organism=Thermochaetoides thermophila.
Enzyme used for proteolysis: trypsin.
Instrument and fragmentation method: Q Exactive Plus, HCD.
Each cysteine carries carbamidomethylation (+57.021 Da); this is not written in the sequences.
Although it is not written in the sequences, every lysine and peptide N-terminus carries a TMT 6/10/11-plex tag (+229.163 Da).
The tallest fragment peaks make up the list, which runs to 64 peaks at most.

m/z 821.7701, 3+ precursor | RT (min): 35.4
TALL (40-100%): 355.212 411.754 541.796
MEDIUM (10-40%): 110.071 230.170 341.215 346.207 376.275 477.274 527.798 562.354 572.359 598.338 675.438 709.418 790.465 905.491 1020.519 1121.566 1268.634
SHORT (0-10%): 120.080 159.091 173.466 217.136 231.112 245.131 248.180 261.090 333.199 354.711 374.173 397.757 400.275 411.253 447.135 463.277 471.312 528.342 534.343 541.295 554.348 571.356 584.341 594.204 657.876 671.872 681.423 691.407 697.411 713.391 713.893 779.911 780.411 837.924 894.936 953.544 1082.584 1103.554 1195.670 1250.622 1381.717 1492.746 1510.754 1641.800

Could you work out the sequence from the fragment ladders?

The neutral mass calculated from the precursor m/z 821.7701 and charge 3+ is 2462.288 Da.

Take water plus a proton (19.018) as the start and read the y series from the C-terminus:
y1 376.275: +357.257 = K(+229.16)
y2 562.354: +186.079 = W
y3 675.438: +113.084 = L/I
y4 790.465: +115.027 = D
y5 905.491: +115.026 = D
y6 1020.519: +115.028 = D
y7 1121.566: +101.047 = T
y8 1268.634: +147.068 = F
y9 1381.717: +113.083 = L/I
y10 1510.754: +129.037 = E
y11 1641.800: +131.046 = M
From the final y ion to the full peptide (MH+): 821.50 = a gap, left open

Reading from the N-terminal end, the b series starts at a proton (1.007):
b2 400.275: +399.268 = possibly A + V, or G + L/I, after taking off the terminal +229.16
b3 471.312: +71.037 = A
b4 572.359: +101.047 = T
b5 709.418: +137.059 = H
b7 953.544: +244.126 = possibly F + P, or L/I + M
b8 1082.584: +129.040 = E
b9 1195.670: +113.086 = L/I

Across the two ladders, b 709.418 to the complement of y 1641.800: 113.09 = L/I

That gives <399.268>ATHLMELFTDDDLWK; these steps do not settle the rest. L is written for L/I.

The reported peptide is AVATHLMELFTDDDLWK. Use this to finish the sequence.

399.268 Da is (+229.16)-AV, whose residues add up to 399.268.
Whole peptide: calculated 2462.292 Da, measured 2462.288.

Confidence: very strong, 99%
Ion assignments: y1 +K (376.275), y2 +W (562.354), y3 +L (675.438), y4 +D (790.465), y5 +D (905.491), y6 +D (1020.519), y7 +T (1121.566), y8 +F (1268.634), y9 +L (1381.717), y10 +E (1510.754), y11 +M (1641.800), b2 +AV (400.275), b3 +A (471.312), b4 +T (572.359), b5 +H (709.418), b5(2+) (355.212), b6(2+) +L (411.754), b7 +M (953.544), b7(2+) (477.274), b8 +E (1082.584), b8(2+) (541.796), b9 +L (1195.670), b9(2+) (598.338), b10(2+) +F (671.872), b12(2+) +TD (779.911), b14(2+) +DD (894.936), y7-H2O (1103.554), y8-H2O (1250.622), y10-H2O (1492.746), b4-H2O (554.348), b5-H2O (691.407), b5-H2O(2+) (346.207), b11-H2O(2+) (713.391), a5 (681.423), internal LM-CO (217.136), internal LM (245.131), internal ME (261.090), internal LME (374.173), internal TDDD (447.135), imm H (110.071), imm F (120.080), imm W (159.091), tag ion (230.170), b11-H2O(2+) M+1 (713.893), b12(2+) M+1 (780.411)